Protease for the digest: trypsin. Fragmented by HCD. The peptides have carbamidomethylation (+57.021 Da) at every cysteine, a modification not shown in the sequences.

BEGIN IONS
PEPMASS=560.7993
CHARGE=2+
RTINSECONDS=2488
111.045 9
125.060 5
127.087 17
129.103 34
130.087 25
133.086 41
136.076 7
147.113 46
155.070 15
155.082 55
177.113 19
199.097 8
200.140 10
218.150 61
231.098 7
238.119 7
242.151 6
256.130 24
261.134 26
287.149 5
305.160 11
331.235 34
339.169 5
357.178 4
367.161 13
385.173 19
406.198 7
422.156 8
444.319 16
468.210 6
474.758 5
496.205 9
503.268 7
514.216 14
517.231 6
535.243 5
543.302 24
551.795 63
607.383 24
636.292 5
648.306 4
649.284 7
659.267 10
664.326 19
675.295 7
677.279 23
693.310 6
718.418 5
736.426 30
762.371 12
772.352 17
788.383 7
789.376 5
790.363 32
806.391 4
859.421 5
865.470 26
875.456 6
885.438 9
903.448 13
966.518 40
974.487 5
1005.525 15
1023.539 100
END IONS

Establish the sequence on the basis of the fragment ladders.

The precursor at m/z 560.7993, charge 2+, has a neutral mass of 1119.584 Da.

y ions, from the C-terminus, starting at water plus a proton (19.018):
y1 147.113: +128.095 = K
y2 218.150: +71.037 = A
y3 331.235: +113.085 = L/I
y4 444.319: +113.084 = L/I
y5 607.383: +163.064 = Y
y6 736.426: +129.043 = maybe E
y7 865.470: +129.044 = E
y8 966.518: +101.048 = T
y9 1023.539: +57.021 = G
Remainder from the last y ion to MH+: 97.05 = P

b series | from N-terminus | start H+ (1.007):
b2 155.082: +154.075 = a gap (could be G + P, in either order)
b3 256.130: +101.048 = T
b4 385.173: +129.043 = E
b5 514.216: +129.043 = maybe E
b6 677.279: +163.063 = Y
b7 790.363: +113.084 = L/I
b8 903.448: +113.085 = L/I
b9 974.487: +71.039 = A
Going from the last b ion to the whole peptide (MH+ minus water): 128.09 = K

Putting the steps together: PGTE[129.043 Da]YLLAK. This is not a full sequence. L stands for leucine or isoleucine, which have the same mass.

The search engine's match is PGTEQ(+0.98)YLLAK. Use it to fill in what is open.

129.043 = Q(+0.98) (calculated 129.043)
Whole peptide: calculated 1119.581 Da, measured 1119.584.

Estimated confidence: almost certain, 99%
Labelled peaks: 127.087 [a2], 129.103 [y1-18], 130.087 [y1-17], 136.076 [Imm-Y], 147.113 [y1], 155.082 [b2], 200.140 [y2-18], 218.150 [y2], 231.098 [internal-TE], 238.119 [b3-18], 256.130 [b3], 331.235 [y3], 357.178 [a4], 367.161 [b4-18], 385.173 [b4], 406.198 [internal-Q(+0.98)YL], 422.156 [internal-EQ(+0.98)Y], 444.319 [y4], 474.758 [y8-18^2], 496.205 [b5-18], 503.268 [y9-18^2], 514.216 [b5], 535.243 [internal-EQ(+0.98)YL], 551.795 [precursor-18^2], 607.383 [y5], 649.284 [a6], 659.267 [b6-18], 677.279 [b6], 736.426 [y6], 762.371 [a7], 772.352 [b7-18], 790.363 [b7], 865.470 [y7], 875.456 [a8], 885.438 [b8-18], 903.448 [b8], 966.518 [y8], 974.487 [b9], 1005.525 [y9-18], 1023.539 [y9]